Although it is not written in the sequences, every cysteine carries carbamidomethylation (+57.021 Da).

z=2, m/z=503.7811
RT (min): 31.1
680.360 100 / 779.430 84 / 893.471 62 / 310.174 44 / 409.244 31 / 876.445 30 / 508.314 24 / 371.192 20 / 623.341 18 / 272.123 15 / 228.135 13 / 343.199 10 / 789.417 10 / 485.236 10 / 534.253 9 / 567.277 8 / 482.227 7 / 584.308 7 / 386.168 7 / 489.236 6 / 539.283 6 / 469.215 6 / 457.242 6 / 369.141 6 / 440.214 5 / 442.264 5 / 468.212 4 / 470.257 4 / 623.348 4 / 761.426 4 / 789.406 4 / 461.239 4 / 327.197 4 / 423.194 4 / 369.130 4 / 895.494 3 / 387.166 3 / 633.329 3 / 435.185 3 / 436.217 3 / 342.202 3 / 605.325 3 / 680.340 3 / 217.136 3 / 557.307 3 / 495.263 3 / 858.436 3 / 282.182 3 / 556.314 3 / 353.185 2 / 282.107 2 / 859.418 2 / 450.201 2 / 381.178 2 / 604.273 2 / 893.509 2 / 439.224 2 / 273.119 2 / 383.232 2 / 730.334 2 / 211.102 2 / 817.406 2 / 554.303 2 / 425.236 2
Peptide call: INVGDVVYK
Est. probability: 99%
Modifications: none
Elemental formula: C46H75N11O14
Calculated monoisotopic mass: 1005.5495 Da
Share of listed intensity explained: 71%
Bond coverage: 7 of 8
Protein match: TonB-dependent receptor (CCNA_00210, A0A0H3C4Q2)
Location: 640-648
Observed mass: 1005.548 Da
Peptide ends: one end was not made by the enzyme
Interpreted peaks: {"b2": 228.135, "internal-VGD": 272.123, "y2": 310.174, "b3": 327.197, "internal-VGDV": 371.192, "internal-NVGD": 386.168, "y3": 409.244, "b5-NH3": 482.227, "prec-NH3 2+": 495.263, "y4": 508.314, "y5-H2O": 605.325, "y5": 623.341, "y6": 680.360, "y7-H2O": 761.426, "y7": 779.430, "y8-NH3": 876.445, "y8": 893.471}

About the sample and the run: The analysed material came from Caulobacter vibrioides NA1000. The peptides come from proteins digested with trypsin. The data come from timsTOF Pro.